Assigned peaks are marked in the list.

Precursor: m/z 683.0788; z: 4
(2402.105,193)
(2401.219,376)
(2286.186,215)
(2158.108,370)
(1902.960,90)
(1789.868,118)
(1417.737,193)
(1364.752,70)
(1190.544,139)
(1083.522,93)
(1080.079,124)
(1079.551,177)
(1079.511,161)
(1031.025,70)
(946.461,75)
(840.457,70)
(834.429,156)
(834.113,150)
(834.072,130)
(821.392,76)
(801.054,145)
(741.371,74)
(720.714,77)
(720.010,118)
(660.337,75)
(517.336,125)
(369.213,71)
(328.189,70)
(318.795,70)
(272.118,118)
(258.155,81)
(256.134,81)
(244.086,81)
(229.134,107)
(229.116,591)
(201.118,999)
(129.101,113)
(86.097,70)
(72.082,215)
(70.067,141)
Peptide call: not identified

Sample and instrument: Recorded for this sample: organism: Lactobacillus reuteri; strain: ATCC 23272; material: cell pellet; time: 60 h growth; medium: MRS broth, anaerobic. Proteins were proteolysed with trypsin. For these measurements the instrument was TripleTOF 5600.